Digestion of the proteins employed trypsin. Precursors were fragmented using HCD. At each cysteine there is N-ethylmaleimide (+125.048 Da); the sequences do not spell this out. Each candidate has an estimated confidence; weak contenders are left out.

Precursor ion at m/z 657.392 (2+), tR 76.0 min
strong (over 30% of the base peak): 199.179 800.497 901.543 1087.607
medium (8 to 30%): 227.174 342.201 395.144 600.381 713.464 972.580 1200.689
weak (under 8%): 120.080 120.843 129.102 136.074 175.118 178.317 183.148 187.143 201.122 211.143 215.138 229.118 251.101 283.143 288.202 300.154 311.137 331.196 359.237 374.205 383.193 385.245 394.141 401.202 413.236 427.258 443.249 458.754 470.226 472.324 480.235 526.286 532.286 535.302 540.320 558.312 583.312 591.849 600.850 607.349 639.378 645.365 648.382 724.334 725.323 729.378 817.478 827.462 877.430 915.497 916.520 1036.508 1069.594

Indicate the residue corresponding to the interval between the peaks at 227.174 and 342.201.
Here the gap is 115.027, a match for aspartate (D) with its residue mass of 115.027.

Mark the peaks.
175.118 y1 +R; 288.202 y2 +L; 359.237 y3 +A; 472.324 y4 +L; 600.381 y5 +Q; 713.464 y6 +L; 800.497 y7 +S; 901.543 y8 +T; 972.580 y9 +A; 1087.607 y10 +D; 1200.689 y11 +L; 600.850 y11 2+; 227.174 b2 +IL; 342.201 b3 +D; 413.236 b4 +A; 1069.594 y10-H2O; 535.302 y10-H2O 2+; 591.849 y11-H2O 2+; 583.312 b6-H2O; 199.179 a2; 385.245 a4; 648.382 prec-H2O 2+; 201.122 SL internal; 229.118 LD internal; 300.154 LDA internal; 401.202 LDAT internal

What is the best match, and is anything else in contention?
ILDATSLQLALR
Probability correct: 0.99

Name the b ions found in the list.
b2, b3 and b4.

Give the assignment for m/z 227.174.
Ion: b2. m/z: 227.174. Corresponds to the first 2 residues (IL), charge 1+.